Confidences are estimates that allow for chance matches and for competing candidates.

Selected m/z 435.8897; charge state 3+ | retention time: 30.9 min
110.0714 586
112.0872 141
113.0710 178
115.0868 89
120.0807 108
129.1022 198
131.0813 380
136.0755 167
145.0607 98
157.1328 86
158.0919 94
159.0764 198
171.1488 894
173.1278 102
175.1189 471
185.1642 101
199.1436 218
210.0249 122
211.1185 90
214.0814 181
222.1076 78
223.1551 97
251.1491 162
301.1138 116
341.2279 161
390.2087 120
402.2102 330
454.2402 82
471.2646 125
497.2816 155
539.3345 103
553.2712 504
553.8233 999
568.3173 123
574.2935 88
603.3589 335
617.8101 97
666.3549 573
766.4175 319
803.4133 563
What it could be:
* ASGSSIHLYNTR | near certain
Theoretical neutral mass: 1304.6473 Da
Bond coverage: 7 of 11
From protein: Transducin beta-like protein 2 (TBL2, Q9Y4P3)
Organism: Homo sapiens
Neutral mass: 1304.647 Da
Residues the ladder does not order: G3-I6, N10-T11
Interpreted peaks:
* 110.0714 = H immonium
* 112.0872 = R-NH3 immonium
* 131.0813 = a2
* 136.0755 = Y immonium
* 145.0607 = internal-SG
* 158.0919 = y1-NH3
* 159.0764 = b2
* 175.1189 = y1
* 223.1551 = internal-IH-CO
* 251.1491 = internal-IH
* 390.2087 = y3
* 402.2102 = y6^2
* 553.2712 = y4
* 574.2935 = y10^2
* 617.8101 = y11^2
* 666.3549 = y5
* 803.4133 = y6

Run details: Sample from Homo sapiens. The sample: material: colon tissue; method: LC-MS/MS, Q Exactive HF. Dissociation method: HCD.